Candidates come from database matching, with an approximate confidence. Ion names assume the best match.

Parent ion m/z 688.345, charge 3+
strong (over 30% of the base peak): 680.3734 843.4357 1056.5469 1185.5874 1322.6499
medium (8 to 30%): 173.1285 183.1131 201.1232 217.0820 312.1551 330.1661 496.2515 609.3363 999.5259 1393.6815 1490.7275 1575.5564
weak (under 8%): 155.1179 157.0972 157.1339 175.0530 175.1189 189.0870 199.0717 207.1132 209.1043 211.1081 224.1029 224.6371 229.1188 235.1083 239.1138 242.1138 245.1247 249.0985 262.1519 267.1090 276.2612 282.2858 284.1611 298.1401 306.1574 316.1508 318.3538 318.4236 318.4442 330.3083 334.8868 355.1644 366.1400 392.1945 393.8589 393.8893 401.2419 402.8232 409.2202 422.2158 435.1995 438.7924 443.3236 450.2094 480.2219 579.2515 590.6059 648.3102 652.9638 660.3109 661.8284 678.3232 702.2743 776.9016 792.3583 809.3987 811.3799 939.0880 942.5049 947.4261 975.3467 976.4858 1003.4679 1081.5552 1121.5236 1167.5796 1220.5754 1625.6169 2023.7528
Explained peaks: 157.0972 (int(VG)); 173.1285 (a2); 175.1189 (y1); 183.1131 (b2-18); 189.0870 (int(SE-28)); 199.0717 (int(SE-18)); 201.1232 (b2); 207.1132 (int(YA-28)); 209.1043 (int(AH)); 211.1081 (int(EV-18)); 217.0820 (int(SE)); 224.1029 (int(GSP-18)); 229.1188 (int(EV)); 235.1083 (int(YA)); 239.1138 (int(HE-28)); 242.1138 (int(GSP)); 245.1247 (y2-17); 249.0985 (int(HE-18)); 262.1519 (y2); 267.1090 (int(HE)); 298.1401 (int(SEV-18)); 306.1574 (int(PAH)); 312.1551 (b3-18); 316.1508 (int(SEV)); 330.1661 (b3); 392.1945 (y3-17); 409.2202 (y3); 435.1995 (int(PAHE)); 496.2515 (y4); 609.3363 (y5); 661.8284 (y12(2+)); 680.3734 (y6); 843.4357 (y7); 942.5049 (y8); 999.5259 (y9); 1056.5469 (y10); 1121.5236 (b12); 1167.5796 (y11-18); 1185.5874 (y11); 1322.6499 (y12); 1393.6815 (y13); 1490.7275 (y14)
Match: LSEVGSPAHEGGVYAISFSR
Estimated confidence: 99%
Could also be: none found
Modified residues: none; Monoisotopic mass: 2062.0120 Da; Explained intensity: 84%; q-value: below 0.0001; Taxon: Schistosoma mansoni; Residues whose order the peaks leave open: L1-S2, V4-S6

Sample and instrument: Sample source (organism): Schistosoma mansoni. Experimental condition: material: esophageal fragment; time: adult, 45 days after mouse infection. Proteolysis was carried out with trypsin.